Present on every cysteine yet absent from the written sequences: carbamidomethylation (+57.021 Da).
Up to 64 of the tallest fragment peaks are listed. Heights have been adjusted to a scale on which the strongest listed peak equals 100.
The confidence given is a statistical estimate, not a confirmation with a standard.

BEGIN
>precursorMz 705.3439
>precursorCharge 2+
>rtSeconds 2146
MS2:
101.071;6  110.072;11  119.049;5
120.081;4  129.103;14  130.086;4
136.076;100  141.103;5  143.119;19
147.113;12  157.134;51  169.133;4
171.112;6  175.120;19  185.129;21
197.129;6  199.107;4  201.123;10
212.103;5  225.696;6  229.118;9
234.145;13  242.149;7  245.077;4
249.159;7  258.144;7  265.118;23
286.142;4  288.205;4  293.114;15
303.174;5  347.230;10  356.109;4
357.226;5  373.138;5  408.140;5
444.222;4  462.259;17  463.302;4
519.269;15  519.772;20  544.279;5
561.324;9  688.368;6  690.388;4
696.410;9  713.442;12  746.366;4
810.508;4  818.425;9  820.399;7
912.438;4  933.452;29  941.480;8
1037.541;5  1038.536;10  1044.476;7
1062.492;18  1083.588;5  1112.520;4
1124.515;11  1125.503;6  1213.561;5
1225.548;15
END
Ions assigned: 147.113 is y1, 234.145 is y2, 347.230 is y3, 462.259 is y4, 561.324 is y5, 818.425 is y7, 933.452 is y8, 1062.492 is y9, 1225.548 is y10, 185.129 is b2, 129.103 is y1-H2O, 130.086 is y1-NH3, 1044.476 is y9-H2O, 157.134 is a2, 201.123 is internal-LS, 229.118 is internal-DL, 245.077 is internal-ED, 265.118 is internal-YE-CO, 293.114 is internal-YE, 373.138 is internal-DEQ, 408.140 is internal-YED, 101.071 is Q immonium, 136.076 is Y immonium
Plausible peptides: {"ALYEDEQVDLSK": "secure"}
Mods: none
Formula: C61H96N14O24
Mass error: +0.7 ppm
Share of listed intensity explained: 58%
Source protein: Sulfurtransferase (OGH68_16885, A0ABY6I7M7)
Order taken from the database: A1-L2, E6-Q7

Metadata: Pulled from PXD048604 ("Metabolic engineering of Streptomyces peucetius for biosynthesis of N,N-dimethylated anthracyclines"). The sample under study is from Streptomyces peucetius subsp. caesius. Protein digestion was performed with trypsin. MS instrument: Q Exactive HF | fragmentation: HCD.